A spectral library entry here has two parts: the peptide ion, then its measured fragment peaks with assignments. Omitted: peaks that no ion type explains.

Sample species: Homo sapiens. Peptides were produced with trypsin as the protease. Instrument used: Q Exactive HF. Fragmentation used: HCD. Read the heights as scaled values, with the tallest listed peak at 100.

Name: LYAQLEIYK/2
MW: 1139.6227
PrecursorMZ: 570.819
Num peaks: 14
101.071 17 Imm-Q
102.056 14 Imm-E
129.103 87 y1-H2O
130.087 25 y1-NH3
136.076 100 Imm-Y
147.113 49 y1
249.160 62 a2
277.154 20 b2
310.178 10 y2
423.261 8 y3
442.231 9 int AQLE
665.386 9 y5
864.483 38 y7
1027.540 10 y8
Confidence: secure

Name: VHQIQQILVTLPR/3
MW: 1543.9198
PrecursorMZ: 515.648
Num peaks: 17
101.072 52 Imm-Q
110.072 55 Imm-H
175.119 49 y1
237.135 21 b2
255.145 30 y2-NH3
272.169 26 y2
303.672 18 b5^2
365.194 27 b3
367.700 23 b6^2
385.251 20 y3
478.280 22 b4
486.305 72 y4
585.374 100 y5
606.335 31 b5
698.457 95 y6
734.396 61 b6
847.478 22 b7
Confidence: secure

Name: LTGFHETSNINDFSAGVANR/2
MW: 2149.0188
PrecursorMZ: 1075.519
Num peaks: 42
110.072 27 Imm-H
175.119 24 y1
254.150 12 b3-H2O
267.109 18 int HE
289.162 11 y2
360.201 34 y3
471.200 9 int GFHE
516.287 22 y5
528.292 30 a5
538.276 8 b5-H2O
556.289 50 b5
587.325 20 y6
657.339 21 y7-NH3
674.360 29 y7
685.331 55 b6
786.372 24 b7
821.430 60 y8
855.399 8 b8-H2O
857.400 8 y16-H2O^2
857.897 16 y16-NH3^2
866.407 58 y16^2
873.412 9 b8
936.456 16 y9
939.934 11 y17^2
968.451 20 y18^2
987.454 17 b9
1010.467 11 y19-NH3^2
1018.984 18 y19^2
1050.498 59 y10
1066.515 59 prec-H2O^2
1067.012 100 prec-NH3^2
1100.541 20 b10
1163.586 24 y11
1277.630 26 y12
1329.617 15 b12
1364.656 45 y13
1448.673 10 y14-NH3
1465.705 87 y14
1476.677 11 b13
1577.723 10 y15-NH3
1594.747 66 y15
1731.804 17 y16
Confidence: secure